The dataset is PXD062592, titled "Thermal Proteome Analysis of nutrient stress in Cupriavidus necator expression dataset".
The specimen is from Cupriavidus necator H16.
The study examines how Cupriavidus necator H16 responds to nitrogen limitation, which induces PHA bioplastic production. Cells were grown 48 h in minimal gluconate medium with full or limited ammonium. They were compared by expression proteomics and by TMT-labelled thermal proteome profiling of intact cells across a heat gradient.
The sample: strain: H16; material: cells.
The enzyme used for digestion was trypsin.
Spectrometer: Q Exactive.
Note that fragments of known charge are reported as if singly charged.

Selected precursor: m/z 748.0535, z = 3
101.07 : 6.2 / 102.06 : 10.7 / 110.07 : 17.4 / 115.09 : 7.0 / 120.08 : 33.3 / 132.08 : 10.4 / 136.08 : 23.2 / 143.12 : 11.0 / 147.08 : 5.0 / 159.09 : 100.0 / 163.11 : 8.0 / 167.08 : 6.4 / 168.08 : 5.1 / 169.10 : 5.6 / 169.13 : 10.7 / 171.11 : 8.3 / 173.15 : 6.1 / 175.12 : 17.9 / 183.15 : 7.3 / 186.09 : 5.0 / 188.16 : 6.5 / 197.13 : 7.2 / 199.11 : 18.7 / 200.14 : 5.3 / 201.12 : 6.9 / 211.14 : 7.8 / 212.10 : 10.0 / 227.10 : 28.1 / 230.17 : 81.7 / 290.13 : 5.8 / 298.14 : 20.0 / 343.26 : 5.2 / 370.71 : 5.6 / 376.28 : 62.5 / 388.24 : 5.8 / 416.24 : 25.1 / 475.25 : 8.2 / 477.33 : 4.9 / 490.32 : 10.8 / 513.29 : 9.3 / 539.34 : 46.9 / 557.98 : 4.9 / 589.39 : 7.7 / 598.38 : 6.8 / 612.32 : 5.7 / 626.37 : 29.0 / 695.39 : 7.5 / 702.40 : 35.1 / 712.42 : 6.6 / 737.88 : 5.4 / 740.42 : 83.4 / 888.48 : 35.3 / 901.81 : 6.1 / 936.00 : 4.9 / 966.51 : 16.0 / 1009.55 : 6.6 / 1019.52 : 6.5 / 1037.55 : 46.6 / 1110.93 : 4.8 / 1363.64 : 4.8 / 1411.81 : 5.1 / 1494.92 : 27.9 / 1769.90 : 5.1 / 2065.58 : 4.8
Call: (+229.16)-GEPINPEAWMWYYK(+229.16) (very strong)
Modified residues: a TMT 6/10/11-plex tag on the N-terminus and a TMT 6/10/11-plex tag on K14; Chemical formula: C102[13C]8H154N20[15N]2O26S; Precursor mass error: +2.3 ppm; Matched intensity: 69%; Bond coverage: 11 of 13; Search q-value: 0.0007; Measured neutral mass: 2241.139 Da; Peptide ends: one end was not made by the enzyme; Residues whose order the peaks leave open: G1-E2, P6-E7
Annotation: 102.06 [Imm-E] | 136.08 [Imm-Y] | 159.09 [Imm-W] | 183.15 [int. PI-CO] | 199.11 [int. EP-CO] | 211.14 [int. PI] | 212.10 [int. NP] | 227.10 [int. EP] | 230.17 [tag ion] | 298.14 [int. PEA] | 376.28 [y1] | 388.24 [a2] | 416.24 [b2] | 513.29 [b3] | 539.34 [y2] | 598.38 [a4] | 626.37 [b4] | 702.40 [y3] | 712.42 [a5] | 740.42 [b5] | 888.48 [y4] | 966.51 [b7] | 1019.52 [y5] | 1037.55 [b8]